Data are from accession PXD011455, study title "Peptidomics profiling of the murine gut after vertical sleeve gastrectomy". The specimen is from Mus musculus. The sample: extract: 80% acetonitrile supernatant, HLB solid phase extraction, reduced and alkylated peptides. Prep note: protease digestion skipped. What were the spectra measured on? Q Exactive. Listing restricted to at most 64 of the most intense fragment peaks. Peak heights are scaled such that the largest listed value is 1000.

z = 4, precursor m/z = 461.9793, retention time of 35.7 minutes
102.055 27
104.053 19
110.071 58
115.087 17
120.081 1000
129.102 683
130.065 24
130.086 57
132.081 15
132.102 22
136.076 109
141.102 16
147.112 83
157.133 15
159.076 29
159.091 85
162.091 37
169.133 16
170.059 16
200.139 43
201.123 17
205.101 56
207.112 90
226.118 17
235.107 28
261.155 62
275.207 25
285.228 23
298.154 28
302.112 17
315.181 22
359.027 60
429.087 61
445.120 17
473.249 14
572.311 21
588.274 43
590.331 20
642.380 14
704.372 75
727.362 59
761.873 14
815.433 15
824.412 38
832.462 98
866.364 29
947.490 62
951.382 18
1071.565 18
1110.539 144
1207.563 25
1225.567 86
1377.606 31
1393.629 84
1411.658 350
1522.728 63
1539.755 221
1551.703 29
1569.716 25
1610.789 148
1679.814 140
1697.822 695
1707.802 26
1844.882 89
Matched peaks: 102.055 [immonium E], 120.081 [immonium F], 129.102 [y1-H2O+], 130.086 [y1-NH3+], 136.076 [immonium Y], 147.112 [y1+], 159.076 [int. SA], 159.091 [immonium W], 200.139 [int. AK], 207.112 [a2+], 235.107 [b2+], 275.207 [y2+], 302.112 [int. WD], 315.181 [int. KW], 473.249 [int. SAKW], 572.311 [y4-H2O+], 590.331 [y4+], 704.372 [y5+], 761.873 [y11-NH3++], 815.433 [y6-NH3+], 832.462 [y6+], 947.490 [y7+], 1207.563 [y9-H2O+], 1225.567 [y9+], 1411.658 [y10+], 1522.728 [y11-NH3+], 1539.755 [y11+], 1610.789 [y12+], 1679.814 [y13-H2O+], 1697.822 [y13+], 1844.882 [p+]
Matches: {"FSAKWDYDKNEWKK": "high, 99%"}
Molecular formula: C87H121N21O24
Calculated mass: 1843.8893 Da
Explained intensity: 79%
Cleavages seen: 11 of 13
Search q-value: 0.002
Protein match: Cytochrome c oxidase subunit 4 isoform 1, mitochondrial (Cox4i1, P19783)
Position in protein: 156-169
Protein's organism: Mus musculus
Precursor neutral mass: 1843.888 Da